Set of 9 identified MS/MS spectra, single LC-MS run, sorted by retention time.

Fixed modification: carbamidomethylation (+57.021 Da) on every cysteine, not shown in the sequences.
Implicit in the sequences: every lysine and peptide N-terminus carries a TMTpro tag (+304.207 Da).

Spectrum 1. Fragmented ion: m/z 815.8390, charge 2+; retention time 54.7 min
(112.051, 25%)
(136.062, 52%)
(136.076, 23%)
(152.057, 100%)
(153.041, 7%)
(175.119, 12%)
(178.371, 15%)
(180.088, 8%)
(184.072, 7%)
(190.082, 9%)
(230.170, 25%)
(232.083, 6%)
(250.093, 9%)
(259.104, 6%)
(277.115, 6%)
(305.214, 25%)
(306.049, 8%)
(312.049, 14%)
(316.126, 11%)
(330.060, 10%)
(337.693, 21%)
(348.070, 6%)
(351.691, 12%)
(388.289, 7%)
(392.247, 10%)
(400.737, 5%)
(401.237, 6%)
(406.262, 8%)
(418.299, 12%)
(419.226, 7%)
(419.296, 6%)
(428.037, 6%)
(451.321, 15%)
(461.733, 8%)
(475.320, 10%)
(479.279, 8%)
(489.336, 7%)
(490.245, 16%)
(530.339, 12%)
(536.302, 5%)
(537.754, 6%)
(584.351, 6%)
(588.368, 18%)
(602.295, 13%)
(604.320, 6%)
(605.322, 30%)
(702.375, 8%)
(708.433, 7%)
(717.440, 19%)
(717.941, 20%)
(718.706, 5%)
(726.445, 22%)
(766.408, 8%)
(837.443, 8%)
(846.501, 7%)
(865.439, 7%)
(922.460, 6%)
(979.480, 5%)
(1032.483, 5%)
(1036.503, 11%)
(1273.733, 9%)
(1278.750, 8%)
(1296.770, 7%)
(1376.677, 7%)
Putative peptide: SSGS[Phospho]PYGGGYGSGGG
ID confidence: 85%
Theoretical neutral mass: 1629.6633 Da | Peptide ends: one end was not made by the enzyme | Order taken from the database: S4-G11
Ions assigned: y3 = 190.082, y4 = 277.115, b1 = 392.247, b2 = 479.279, b3 = 536.302, y4-H2O = 259.104, y5-H2O = 316.126, b4-H3PO4 = 605.322, b5-H3PO4 = 702.375, b6-H3PO4 = 865.439, b7-H3PO4 = 922.460, b8-H3PO4 = 979.480, b9-H3PO4 = 1036.503, Imm-Y = 136.076, tag ion = 305.214

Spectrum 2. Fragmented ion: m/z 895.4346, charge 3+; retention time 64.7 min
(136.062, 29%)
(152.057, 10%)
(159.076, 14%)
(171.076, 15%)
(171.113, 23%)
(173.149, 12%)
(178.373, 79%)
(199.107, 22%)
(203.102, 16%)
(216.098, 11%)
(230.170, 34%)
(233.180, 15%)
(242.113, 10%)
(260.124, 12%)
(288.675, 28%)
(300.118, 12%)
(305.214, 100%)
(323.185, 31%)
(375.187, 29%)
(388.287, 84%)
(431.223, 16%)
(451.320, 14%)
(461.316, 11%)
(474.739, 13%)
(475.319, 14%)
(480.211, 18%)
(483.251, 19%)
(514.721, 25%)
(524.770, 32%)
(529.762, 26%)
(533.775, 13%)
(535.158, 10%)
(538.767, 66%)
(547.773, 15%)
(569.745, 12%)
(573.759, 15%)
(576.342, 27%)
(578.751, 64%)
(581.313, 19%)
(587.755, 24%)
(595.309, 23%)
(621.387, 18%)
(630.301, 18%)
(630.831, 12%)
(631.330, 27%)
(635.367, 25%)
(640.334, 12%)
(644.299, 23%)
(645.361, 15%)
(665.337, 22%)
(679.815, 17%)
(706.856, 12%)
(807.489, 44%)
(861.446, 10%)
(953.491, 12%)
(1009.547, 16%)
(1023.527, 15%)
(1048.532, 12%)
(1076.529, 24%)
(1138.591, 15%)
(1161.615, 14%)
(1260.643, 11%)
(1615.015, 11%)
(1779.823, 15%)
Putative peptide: RDS[Phospho]SESQLASTESDKPTTG
ID confidence: 95%
Theoretical neutral mass: 2683.2835 Da | Protein match: Protein ARK2N (Ark2n, Q8BH50) | Peptide ends: one end was not made by the enzyme | Order taken from the database: S3-E5, S6-Q7, S10-T11, S13-D14, P16-G19
Ions assigned: y4 = 375.187, y5 = 807.489, y7 = 1009.547, y8 = 1138.591, b1 = 461.316, b2 = 576.342, b2++ = 288.675, b5++ = 480.211, b7++ = 587.755, b8++ = 644.299, b9++ = 679.815, y2-H2O = 159.076, y3-H2O = 260.124, b3-H3PO4 = 645.361, b3-H3PO4++ = 323.185, b5-H3PO4 = 861.446, b5-H3PO4++ = 431.223, b6-H3PO4++ = 474.739, b6-H2O++ = 514.721, b7-H3PO4 = 1076.529, b7-H3PO4++ = 538.767, b7-H2O++ = 578.751, b8-H3PO4++ = 595.309, b9-H3PO4 = 1260.643, b9-H3PO4++ = 630.831, b14-H3PO4 = 1779.823, internal PT-CO = 171.113, internal PT = 199.107, internal TT = 203.102, internal SQ = 216.098, internal SDK = 635.367, tag ion = 305.214

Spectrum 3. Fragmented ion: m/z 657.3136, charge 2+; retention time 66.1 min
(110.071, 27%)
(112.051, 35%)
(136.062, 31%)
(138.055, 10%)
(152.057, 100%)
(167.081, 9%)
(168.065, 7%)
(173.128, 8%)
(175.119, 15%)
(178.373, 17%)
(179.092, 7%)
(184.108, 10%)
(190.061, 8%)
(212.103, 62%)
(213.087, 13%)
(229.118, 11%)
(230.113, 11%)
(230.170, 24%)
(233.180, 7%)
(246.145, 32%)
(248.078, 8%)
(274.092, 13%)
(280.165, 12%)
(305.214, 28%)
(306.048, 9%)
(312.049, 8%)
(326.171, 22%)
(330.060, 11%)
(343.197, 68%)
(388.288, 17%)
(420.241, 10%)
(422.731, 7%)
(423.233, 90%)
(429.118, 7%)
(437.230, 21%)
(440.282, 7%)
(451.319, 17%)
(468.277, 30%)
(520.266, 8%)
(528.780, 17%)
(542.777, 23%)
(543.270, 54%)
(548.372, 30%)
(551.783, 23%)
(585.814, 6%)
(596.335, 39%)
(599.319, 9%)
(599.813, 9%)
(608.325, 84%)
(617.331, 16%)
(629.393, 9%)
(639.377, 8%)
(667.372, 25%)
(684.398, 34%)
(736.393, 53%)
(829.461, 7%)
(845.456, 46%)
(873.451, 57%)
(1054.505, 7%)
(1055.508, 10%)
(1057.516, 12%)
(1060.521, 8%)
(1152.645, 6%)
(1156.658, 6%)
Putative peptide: YQAS[Phospho]HPNL
ID confidence: 99%
Theoretical neutral mass: 1312.6138 Da | Protein match: Synaptosomal-associated protein 29 (Snap29, Q9ERB0) | Peptide ends: one end was not made by the enzyme | Order taken from the database: S4-H5, N7-L8
Ions assigned: y2 = 246.145, y3 = 343.197, b1 = 468.277, b2 = 596.335, b3 = 667.372, y2-NH3 = 229.118, y3-NH3 = 326.171, b4-H3PO4 = 736.393, b5-H3PO4 = 873.451, b5-H3PO4++ = 437.230, b7-H3PO4++ = 542.777, a1 = 440.282, a3 = 639.377, parent-H3PO4++ = 608.325, Imm-H = 110.071, tag ion = 305.214

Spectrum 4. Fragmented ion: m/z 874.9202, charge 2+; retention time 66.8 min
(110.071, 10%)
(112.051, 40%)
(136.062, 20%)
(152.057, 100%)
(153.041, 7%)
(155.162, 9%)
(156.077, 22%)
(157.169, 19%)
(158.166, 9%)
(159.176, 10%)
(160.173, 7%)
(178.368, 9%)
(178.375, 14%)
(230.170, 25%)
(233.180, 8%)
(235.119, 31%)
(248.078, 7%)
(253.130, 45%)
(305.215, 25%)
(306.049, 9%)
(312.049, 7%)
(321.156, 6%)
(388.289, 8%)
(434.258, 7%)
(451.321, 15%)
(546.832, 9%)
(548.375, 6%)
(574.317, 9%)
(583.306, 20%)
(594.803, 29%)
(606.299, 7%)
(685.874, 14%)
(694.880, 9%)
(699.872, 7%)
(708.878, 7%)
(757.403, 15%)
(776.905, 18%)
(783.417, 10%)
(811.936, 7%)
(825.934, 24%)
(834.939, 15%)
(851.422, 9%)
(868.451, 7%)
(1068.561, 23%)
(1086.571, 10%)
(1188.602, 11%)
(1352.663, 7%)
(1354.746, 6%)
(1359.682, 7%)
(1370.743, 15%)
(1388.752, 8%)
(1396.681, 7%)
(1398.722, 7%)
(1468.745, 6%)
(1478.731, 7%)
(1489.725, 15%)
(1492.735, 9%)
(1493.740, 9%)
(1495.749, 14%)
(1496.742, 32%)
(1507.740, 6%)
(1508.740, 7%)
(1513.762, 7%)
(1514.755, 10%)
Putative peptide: YDERPGPS[Phospho]PLPH
ID confidence: 90%
Theoretical neutral mass: 1747.8255 Da | Protein match: U1 small nuclear ribonucleoprotein 70 kDa (Snrnp70, Q62376) | Peptide ends: one end was not made by the enzyme | Order taken from the database: Y1-D2, E3-R4, P5-L10
Ions assigned: y1 = 156.077, y2 = 253.130, b2 = 583.306, b4 = 868.451, y2-H2O = 235.119, y8-H3PO4 = 783.417, y10-H3PO4 = 1068.561, b4-NH3 = 851.422, b8-H3PO4 = 1188.602, b8-H3PO4++ = 594.803, b10-H3PO4 = 1398.722, b10-H3PO4++ = 699.872, parent-H3PO4++ = 825.934, Imm-H = 110.071, tag ion = 305.215

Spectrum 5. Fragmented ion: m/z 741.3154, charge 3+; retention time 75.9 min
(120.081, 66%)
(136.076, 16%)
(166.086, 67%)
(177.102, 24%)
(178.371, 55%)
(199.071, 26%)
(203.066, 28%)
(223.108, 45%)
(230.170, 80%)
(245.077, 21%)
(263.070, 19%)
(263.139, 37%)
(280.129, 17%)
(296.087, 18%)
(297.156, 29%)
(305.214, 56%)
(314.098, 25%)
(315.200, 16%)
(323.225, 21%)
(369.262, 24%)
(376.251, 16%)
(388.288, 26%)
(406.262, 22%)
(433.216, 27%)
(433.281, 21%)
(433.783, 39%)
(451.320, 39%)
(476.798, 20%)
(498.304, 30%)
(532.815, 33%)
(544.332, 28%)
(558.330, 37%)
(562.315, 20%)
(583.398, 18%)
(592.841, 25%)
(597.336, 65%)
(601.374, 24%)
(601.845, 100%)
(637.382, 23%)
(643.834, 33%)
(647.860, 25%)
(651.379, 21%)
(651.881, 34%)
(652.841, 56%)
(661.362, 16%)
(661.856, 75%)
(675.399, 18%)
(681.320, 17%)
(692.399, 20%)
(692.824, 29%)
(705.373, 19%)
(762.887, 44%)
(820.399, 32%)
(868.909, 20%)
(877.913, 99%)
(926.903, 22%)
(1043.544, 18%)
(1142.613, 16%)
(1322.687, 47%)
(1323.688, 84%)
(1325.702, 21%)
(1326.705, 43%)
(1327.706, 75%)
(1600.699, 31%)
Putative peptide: KEES[Phospho]EESDDDM[Oxidation]GF
ID confidence: 99%
Theoretical neutral mass: 2220.9267 Da | Peptide ends: one end was not made by the enzyme | Order taken from the database: S4-D10
Ions assigned: y1 = 166.086, y2 = 223.108, b1++ = 369.262, b2++ = 433.783, b3++ = 498.304, b10++ = 926.903, b4-H3PO4++ = 532.815, b5-H3PO4++ = 597.336, b6-H3PO4++ = 661.856, b7-H3PO4++ = 705.373, b8-H3PO4++ = 762.887, b9-H3PO4++ = 820.399, b10-H3PO4++ = 877.913, Imm-F = 120.081, tag ion = 305.214

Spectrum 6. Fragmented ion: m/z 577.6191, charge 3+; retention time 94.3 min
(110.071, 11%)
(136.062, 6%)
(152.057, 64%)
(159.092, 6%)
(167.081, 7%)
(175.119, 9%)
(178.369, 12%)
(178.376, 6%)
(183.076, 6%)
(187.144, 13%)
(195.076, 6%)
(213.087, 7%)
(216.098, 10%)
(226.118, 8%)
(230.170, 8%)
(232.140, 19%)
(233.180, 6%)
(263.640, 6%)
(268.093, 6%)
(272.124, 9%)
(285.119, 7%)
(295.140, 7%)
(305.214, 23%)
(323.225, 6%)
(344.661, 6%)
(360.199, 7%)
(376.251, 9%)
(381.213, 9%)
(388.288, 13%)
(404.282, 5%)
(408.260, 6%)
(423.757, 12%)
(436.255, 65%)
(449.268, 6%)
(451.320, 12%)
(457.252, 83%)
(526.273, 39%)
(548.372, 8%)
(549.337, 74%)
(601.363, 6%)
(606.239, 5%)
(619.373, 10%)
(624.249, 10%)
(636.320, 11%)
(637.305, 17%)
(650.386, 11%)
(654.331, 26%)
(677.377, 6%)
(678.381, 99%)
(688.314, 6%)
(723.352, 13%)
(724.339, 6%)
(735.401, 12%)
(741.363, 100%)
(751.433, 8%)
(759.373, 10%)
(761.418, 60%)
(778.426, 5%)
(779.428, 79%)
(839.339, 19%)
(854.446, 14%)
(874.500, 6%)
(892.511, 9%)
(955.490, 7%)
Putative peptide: MLETLSQS[Phospho]PQGR
ID confidence: 99%
Theoretical neutral mass: 1729.8395 Da | Protein match: Poly(rC)-binding protein 1 (Pcbp1, P60335) | Peptide ends: one end was not made by the enzyme | Order taken from the database: S6-Q7
Ions assigned: y1 = 175.119, y2 = 232.140, y3 = 360.199, y4 = 457.252, y5 = 624.249, y7 = 839.339, b1 = 436.255, b2 = 549.337, b3 = 678.381, b4 = 779.428, b5 = 892.511, y5-H3PO4 = 526.273, y5-H2O = 606.239, y5-H3PO4++ = 263.640, y6-H3PO4 = 654.331, y7-H3PO4 = 741.363, y8-H3PO4 = 854.446, y9-H3PO4 = 955.490, b4-H2O = 761.418, b5-H2O = 874.500, a1 = 408.260, a3 = 650.386, a4 = 751.433, internal SQ = 216.098, internal PQ = 226.118, tag ion = 305.214

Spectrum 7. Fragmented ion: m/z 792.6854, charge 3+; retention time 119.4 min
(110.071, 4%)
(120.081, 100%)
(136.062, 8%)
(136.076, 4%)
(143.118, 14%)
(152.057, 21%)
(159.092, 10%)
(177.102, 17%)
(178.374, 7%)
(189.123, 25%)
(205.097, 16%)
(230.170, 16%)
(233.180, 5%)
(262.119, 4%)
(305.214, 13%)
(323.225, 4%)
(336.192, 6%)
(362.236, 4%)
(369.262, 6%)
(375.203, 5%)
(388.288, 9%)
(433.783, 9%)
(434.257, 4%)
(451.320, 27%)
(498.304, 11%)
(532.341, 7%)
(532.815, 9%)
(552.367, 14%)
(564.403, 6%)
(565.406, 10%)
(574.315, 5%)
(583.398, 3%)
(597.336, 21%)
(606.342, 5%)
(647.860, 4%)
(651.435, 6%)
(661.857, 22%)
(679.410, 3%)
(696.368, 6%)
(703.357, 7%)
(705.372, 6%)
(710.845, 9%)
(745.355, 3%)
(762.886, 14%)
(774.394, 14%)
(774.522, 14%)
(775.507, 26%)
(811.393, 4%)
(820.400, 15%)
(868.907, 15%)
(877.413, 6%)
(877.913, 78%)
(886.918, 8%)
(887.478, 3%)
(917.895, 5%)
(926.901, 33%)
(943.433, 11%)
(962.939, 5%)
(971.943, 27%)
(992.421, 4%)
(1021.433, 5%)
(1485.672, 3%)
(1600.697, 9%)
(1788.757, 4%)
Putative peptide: KEES[Phospho]EESDDDMGFGL
ID confidence: 99%
Theoretical neutral mass: 2375.0373 Da | Peptide ends: one end was not made by the enzyme | Order taken from the database: S4-E6, S7-D10, G14-L15
Ions assigned: y2 = 189.123, y3 = 336.192, b1++ = 369.262, b2++ = 433.783, b3++ = 498.304, b6++ = 710.845, b10++ = 926.901, b11++ = 992.421, y4-H2O = 375.203, b4-H3PO4++ = 532.815, b5-H3PO4++ = 597.336, b6-H3PO4++ = 661.857, b7-H3PO4++ = 705.372, b7-H2O++ = 745.355, b8-H3PO4++ = 762.886, b9-H3PO4++ = 820.400, b10-H3PO4++ = 877.913, b10-H2O++ = 917.895, b11-H3PO4++ = 943.433, b12-H3PO4++ = 971.943, internal GF-CO = 177.102, internal GF = 205.097, internal GFG = 262.119, Imm-F = 120.081, tag ion = 305.214

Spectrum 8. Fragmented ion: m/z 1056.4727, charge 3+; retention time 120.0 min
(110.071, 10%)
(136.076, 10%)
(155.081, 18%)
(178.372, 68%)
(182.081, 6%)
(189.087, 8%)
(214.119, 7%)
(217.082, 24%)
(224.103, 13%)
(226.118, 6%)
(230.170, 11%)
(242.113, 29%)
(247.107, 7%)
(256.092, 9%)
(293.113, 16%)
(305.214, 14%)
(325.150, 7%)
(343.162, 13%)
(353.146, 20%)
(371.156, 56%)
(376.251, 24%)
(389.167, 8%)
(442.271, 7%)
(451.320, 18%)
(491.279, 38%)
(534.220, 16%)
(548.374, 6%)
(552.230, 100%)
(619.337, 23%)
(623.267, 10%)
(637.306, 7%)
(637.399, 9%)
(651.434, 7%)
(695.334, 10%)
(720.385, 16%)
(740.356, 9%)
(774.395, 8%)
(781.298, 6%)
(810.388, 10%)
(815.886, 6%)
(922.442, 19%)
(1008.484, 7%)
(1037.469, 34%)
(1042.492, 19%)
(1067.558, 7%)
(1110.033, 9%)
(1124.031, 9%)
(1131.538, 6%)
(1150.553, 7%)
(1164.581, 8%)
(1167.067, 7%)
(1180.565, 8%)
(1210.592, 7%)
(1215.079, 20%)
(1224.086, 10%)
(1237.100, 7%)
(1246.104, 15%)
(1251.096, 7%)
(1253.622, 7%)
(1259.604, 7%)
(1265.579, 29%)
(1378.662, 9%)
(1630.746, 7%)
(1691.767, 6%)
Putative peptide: ADGATSDDLDLHDDRLS[Phospho]YLSAPGSEY
ID confidence: 99%
Theoretical neutral mass: 3166.3941 Da | Protein match: Tight junction protein 1 (Tjp1, P39447) | Peptide ends: one end was not made by the enzyme | Order taken from the database: G3-A4, S6-D7, H12-D13, D14-S20, P22-E25
Ions assigned: y1 = 182.081, y5 = 552.230, y6 = 623.267, b1 = 376.251, b2 = 491.279, b4 = 619.337, b5 = 720.385, b7 = 922.442, b8 = 1037.469, b9 = 1150.553, b10 = 1265.579, b11 = 1378.662, b13 = 1630.746, b13++ = 815.886, y2-H2O = 293.113, y5-H2O = 534.220, y15-H3PO4 = 1691.767, b17-H3PO4++ = 1042.492, b18-H3PO4++ = 1124.031, b19-H3PO4++ = 1180.565, b20-H3PO4++ = 1224.086, b21-H3PO4++ = 1259.604, internal PG = 155.081, internal TS = 189.087, internal SE = 217.082, internal PGS-H2O = 224.103, internal APG = 226.118, internal PGS = 242.113, internal PGSE = 371.156, Imm-H = 110.071, Imm-Y = 136.076, tag ion = 305.214

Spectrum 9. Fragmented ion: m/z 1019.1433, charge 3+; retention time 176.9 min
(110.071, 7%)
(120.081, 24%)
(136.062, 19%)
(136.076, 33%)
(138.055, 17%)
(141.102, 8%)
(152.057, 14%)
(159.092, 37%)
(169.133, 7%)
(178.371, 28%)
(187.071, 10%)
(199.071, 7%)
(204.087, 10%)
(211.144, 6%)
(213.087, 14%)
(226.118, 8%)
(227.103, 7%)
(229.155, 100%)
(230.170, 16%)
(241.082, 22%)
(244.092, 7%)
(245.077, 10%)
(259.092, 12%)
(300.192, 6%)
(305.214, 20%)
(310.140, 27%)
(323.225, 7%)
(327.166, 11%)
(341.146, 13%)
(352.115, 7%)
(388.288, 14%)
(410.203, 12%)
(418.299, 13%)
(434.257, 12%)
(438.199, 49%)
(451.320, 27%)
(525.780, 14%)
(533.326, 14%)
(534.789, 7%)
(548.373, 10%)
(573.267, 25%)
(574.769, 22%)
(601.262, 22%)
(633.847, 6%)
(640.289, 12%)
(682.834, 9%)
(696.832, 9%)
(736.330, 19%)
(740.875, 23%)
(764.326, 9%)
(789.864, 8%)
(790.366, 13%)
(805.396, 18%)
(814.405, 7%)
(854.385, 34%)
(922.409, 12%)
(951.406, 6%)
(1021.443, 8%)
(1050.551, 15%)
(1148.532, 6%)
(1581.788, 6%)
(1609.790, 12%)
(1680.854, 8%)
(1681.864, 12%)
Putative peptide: LRS[Phospho]YEDMIGEEVPPDQYYWAPL
ID confidence: 90%
Theoretical neutral mass: 3054.4047 Da | Peptide ends: one end was not made by the enzyme | Order taken from the database: R2-D6, G9-E10, V12-W19, P21-L22
Ions assigned: y2 = 229.155, y3 = 300.192, b1 = 418.299, b6 = 1148.532, b6++ = 574.769, b7++ = 640.289, b8++ = 696.832, b10++ = 789.864, b11++ = 854.385, y2-H2O = 211.144, b6-H3PO4 = 1050.551, b6-H3PO4++ = 525.780, b10-H3PO4++ = 740.875, b11-H3PO4 = 1609.790, b11-H3PO4++ = 805.396, internal PPD = 310.140, internal PDQ = 341.146, internal PPDQ = 438.199, internal PPDQY = 601.262, internal PPDQYY = 764.326, Imm-Y = 136.076, Imm-W = 159.092, tag ion = 305.214, b10++ isotope = 790.366

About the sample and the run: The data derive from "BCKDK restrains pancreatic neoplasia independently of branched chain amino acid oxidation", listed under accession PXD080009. organism=Mus musculus. Experimental condition: material: pancreas tissue; extract: phosphopeptide enrichment (Fe-NTA). Enzymatic digestion was performed using trypsin. Which instrument and fragmentation? Orbitrap Fusion Lumos and HCD.